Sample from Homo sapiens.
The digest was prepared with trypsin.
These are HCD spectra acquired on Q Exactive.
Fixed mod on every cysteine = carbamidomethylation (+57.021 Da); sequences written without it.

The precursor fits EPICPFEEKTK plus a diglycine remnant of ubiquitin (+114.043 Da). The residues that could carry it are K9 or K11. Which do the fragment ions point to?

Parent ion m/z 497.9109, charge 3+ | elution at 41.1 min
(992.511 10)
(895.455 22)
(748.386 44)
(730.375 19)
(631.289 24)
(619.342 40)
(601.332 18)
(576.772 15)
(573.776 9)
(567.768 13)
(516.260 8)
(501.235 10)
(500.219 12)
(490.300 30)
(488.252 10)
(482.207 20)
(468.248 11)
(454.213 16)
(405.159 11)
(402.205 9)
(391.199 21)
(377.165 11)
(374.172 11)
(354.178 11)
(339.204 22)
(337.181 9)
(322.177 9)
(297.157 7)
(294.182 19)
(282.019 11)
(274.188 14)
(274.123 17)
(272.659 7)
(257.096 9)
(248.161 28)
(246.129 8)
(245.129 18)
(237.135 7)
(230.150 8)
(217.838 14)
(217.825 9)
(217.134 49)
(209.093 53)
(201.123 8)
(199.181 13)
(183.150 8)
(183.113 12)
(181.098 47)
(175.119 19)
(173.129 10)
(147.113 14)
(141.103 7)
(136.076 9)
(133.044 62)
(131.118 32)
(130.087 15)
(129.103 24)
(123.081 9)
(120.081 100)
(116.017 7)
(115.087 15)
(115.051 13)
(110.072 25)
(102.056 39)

y1+ at 147.113 and y2+ at 248.161: consistent with K9, not with K11. The modification is placed on K9, which gives EPICPFEEK[+114.0429]TK.

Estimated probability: 0.99
Assignments:
  102.056 a1+
  120.081 imm(F)
  129.103 y1-H2O+
  130.087 y1-NH3+
  133.044 imm(C(cam))
  147.113 y1+
  209.093 b2-H2O+
  217.134 int(PF-CO)
  230.150 y2-H2O+
  245.129 int(PF)
  246.129 int(IC-CO)
  248.161 y2+
  274.123 int(IC)
  322.177 b3-H2O+
  374.172 int(PFE)
  405.159 int(CPF)
  482.207 b4-H2O+
  490.300 y3+
  500.219 b4+
  501.235 int(EEK[+114.0429])
  567.768 y8-H2O++
  576.772 y8++
  601.332 y4-H2O+
  619.342 y4+
  730.375 y5-H2O+
  748.386 y5+
  895.455 y6+
  992.511 y7+